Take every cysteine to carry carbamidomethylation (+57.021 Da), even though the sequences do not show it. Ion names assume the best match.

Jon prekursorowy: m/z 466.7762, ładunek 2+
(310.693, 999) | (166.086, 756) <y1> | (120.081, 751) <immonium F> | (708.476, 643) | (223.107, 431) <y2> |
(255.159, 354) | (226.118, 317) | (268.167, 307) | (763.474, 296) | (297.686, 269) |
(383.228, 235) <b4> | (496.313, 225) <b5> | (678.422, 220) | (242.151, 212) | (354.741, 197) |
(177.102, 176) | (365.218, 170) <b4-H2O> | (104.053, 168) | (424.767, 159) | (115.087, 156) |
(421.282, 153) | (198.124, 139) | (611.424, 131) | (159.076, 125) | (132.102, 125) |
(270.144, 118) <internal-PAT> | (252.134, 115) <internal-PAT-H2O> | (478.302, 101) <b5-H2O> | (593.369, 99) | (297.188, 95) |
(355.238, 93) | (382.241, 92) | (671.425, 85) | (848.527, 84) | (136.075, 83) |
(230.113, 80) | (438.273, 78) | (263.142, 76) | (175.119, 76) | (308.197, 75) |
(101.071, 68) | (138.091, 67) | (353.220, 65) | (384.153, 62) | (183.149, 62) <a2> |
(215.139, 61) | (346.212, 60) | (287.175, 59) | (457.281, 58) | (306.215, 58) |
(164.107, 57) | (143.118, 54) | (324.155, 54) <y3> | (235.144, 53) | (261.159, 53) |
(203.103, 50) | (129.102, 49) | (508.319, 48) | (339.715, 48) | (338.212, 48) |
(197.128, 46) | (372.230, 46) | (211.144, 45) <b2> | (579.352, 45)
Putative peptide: IPATIITGF
How sure: very strong, 99%
Modifications: none
Chemical formula: C45H73N9O12
Precursor error: -0.0 ppm
Matched intensity: 30%
Precursor neutral mass: 931.538 Da
Specificity: one end was not made by the enzyme

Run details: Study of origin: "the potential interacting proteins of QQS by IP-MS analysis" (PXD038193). Material from Arabidopsis thaliana was analysed. The sample: material: anthers; time: flower stage 12-15; genotype: QQS overexpression (35S:QQS-Flag); extract: anti-FLAG immunoprecipitation. enzyme=trypsin. The fragmentation method was HCD, and the measurements were made on LTQ.